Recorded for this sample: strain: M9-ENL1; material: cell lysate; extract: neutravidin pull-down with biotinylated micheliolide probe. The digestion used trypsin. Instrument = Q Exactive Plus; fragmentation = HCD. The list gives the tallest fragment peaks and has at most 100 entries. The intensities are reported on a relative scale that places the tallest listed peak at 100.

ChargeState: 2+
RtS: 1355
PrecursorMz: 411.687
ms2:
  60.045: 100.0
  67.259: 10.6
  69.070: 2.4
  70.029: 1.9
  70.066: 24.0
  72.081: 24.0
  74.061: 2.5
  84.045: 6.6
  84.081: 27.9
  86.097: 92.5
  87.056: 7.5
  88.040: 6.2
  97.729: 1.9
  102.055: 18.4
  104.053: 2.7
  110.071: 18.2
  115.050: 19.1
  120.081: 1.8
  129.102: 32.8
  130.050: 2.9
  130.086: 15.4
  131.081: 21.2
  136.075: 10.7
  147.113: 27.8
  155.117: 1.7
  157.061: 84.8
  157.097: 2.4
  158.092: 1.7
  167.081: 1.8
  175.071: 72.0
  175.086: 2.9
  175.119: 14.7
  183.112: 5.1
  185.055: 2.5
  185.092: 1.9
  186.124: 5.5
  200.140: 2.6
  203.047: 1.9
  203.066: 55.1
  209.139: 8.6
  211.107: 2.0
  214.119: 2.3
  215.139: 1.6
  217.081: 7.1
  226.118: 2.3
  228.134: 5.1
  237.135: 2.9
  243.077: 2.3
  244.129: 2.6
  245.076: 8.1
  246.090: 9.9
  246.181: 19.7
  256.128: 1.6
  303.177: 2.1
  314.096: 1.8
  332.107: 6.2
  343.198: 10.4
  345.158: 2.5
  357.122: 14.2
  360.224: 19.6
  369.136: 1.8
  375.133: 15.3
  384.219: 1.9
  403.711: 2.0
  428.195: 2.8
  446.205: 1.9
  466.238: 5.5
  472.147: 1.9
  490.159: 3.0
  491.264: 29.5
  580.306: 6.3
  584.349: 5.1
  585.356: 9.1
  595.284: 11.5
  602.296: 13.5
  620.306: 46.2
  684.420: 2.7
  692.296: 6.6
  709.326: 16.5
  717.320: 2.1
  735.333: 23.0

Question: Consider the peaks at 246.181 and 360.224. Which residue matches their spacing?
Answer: Measured gap 114.043 versus residue mass 114.043: a match to asparagine (N).

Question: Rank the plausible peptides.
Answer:
1. SDEMNVK | 0.99

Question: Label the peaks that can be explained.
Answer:
- y1, 147.113
- y2, 246.181
- y3, 360.224
- y4, 491.264
- y5, 620.306
- y6, 735.333
- b2, 203.066
- b3, 332.107
- y1-H2O, 129.102
- y1-NH3, 130.086
- y3-NH3, 343.198
- y5-H2O, 602.296
- y6-H2O, 717.320
- b2-H2O, 185.055
- b3-H2O, 314.096
- a1, 60.045
- a2, 175.071
- int. NV-CO, 186.124
- int. NV, 214.119
- int. DE-CO, 217.081
- int. DE, 245.076
- int. MN, 246.090
- int. MNV, 345.158
- int. EMN-H2O, 357.122
- int. EMN, 375.133
- int. DEMN, 490.159
- imm(V), 72.081
- imm(E-H2O), 84.045
- imm(K-NH3), 84.081
- imm(N), 87.056
- imm(D), 88.040
- imm(E), 102.055
- imm(M), 104.053

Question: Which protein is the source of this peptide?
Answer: Myosin light polypeptide 6 (MYL6, P60660), residues 57 to 63.

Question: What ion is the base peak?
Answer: m/z 60.045 is due to a1, that is, the first residue (S), charge 1+, minus CO.

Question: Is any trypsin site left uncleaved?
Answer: No site was missed.

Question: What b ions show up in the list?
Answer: b2 and b3.